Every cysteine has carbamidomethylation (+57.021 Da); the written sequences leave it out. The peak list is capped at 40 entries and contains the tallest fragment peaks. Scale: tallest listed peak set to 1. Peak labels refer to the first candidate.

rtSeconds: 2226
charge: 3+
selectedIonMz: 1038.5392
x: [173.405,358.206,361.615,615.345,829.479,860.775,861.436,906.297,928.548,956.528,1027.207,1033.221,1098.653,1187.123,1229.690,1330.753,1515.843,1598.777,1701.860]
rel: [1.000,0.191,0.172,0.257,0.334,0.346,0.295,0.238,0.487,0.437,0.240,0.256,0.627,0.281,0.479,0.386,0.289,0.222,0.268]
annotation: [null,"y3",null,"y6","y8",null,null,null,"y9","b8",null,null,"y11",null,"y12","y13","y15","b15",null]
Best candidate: QYHLTTVLNAGSQGQGQTMGIVTLASVNPK
Certainty: highly likely, 90%
Mods: none; Chemical formula: C134H221N39O44S; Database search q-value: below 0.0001; Protein match: Pseudomonalisin (pcp3, A0A0D8FWC4); Position in protein: 243-272; Precursor neutral mass: 3112.596 Da

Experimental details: The sample comes from Ferrimicrobium acidiphilum DSM 19497. Experimental condition: strain: DSM 19497; material: cells. The proteins were cleaved with trypsin. The measurements used Orbitrap Fusion as the mass spectrometer and HCD for fragmentation.